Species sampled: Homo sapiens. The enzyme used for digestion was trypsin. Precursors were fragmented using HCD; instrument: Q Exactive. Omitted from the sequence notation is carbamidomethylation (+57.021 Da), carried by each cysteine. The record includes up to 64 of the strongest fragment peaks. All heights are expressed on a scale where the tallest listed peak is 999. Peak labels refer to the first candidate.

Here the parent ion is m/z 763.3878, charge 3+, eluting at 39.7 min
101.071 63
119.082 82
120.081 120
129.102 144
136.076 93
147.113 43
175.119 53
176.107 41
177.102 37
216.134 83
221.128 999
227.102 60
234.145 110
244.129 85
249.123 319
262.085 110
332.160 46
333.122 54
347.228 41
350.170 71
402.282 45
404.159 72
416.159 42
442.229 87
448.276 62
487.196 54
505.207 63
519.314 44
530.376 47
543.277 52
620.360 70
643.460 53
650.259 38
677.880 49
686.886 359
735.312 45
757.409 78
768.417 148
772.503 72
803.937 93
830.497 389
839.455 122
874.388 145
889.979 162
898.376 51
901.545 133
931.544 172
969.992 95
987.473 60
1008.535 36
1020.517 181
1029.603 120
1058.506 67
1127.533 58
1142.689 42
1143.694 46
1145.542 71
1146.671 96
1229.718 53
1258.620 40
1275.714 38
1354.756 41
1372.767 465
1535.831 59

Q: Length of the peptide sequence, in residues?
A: The peptide is 21 residues long.

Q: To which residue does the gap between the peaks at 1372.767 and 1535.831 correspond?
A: Gap 163.064: tyrosine (Y), residue mass 163.063.

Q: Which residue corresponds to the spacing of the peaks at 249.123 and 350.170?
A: The two peaks differ by 101.047; this matches threonine (T), residue mass 101.048.

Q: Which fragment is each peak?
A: 147.11 y1 +K, 234.15 y2 +S, 347.23 y3 +L, 448.28 y4 +T, 519.31 y5 +A, 620.36 y6 +T, 830.50 y8 +PL, 931.54 y9 +T, 1146.67 y11 +SK, 1275.71 y12 +E, 1372.77 y13 +P, 686.89 y13(2+), 1535.83 y14 +Y, 768.42 y14(2+), 803.94 y15(2+) +A, 839.46 y16(2+) +A, 889.98 y17(2+) +T, 969.99 y18(2+) +C, 1020.52 y19(2+) +T, 249.12 b2 +TF, 350.17 b3 +T, 129.10 y1-H2O, 216.13 y2-H2O, 1354.76 y13-H2O, 677.88 y13-H2O(2+), 332.16 b3-H2O, 735.31 b7-H2O, 898.38 b8-H2O, 221.13 a2, 227.10 PE internal, 244.13 TAA internal, 262.09 TC internal, 333.12 CTA internal, 404.16 CTAA internal, 442.23 PESK internal, 543.28 PESKT internal, 120.08 imm. F, 136.08 imm. Y

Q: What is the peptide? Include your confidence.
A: TFTCTAAYPESKTPLTATLSK
Probability: 99%